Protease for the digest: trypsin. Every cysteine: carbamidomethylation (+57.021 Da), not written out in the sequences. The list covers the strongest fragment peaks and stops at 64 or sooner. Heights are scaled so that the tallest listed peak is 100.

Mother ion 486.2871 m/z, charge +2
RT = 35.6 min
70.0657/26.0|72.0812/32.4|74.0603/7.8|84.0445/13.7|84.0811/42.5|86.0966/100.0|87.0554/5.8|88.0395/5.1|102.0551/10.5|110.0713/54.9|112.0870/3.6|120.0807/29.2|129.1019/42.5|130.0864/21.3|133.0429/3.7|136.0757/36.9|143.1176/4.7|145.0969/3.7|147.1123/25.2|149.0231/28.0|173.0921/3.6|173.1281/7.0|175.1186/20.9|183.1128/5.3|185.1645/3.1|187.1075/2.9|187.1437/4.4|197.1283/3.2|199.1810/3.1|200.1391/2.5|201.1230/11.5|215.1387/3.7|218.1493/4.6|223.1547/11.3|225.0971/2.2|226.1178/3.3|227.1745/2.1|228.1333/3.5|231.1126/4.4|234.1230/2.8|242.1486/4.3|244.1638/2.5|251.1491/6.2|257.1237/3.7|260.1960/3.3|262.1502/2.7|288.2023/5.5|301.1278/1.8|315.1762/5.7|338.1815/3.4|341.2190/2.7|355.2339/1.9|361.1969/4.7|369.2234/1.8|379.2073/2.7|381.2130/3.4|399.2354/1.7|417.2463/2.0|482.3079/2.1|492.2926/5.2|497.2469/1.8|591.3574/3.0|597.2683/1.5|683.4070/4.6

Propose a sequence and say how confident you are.
HIQLVYAK (confident)

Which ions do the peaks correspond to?
72.0812 = imm(V), 84.0445 = imm(Q-NH3), 84.0811 = imm(K-NH3), 86.0966 = imm(L/I), 110.0713 = imm(H), 129.1019 = y1-H2O, 130.0864 = y1-NH3, 136.0757 = imm(Y), 147.1123 = y1, 200.1391 = y2-H2O, 201.1230 = y2-NH3, 218.1493 = y2, 223.1547 = a2, 242.1486 = internal IQ, 251.1491 = b2, 341.2190 = internal QLV, 355.2339 = internal IQL, 361.1969 = b3-H2O, 379.2073 = b3, 381.2130 = y3, 492.2926 = b4, 591.3574 = b5

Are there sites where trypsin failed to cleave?
Missed cleavages: none.

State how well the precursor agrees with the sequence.
Theoretical m/z 486.2873; mass error -0.4 ppm.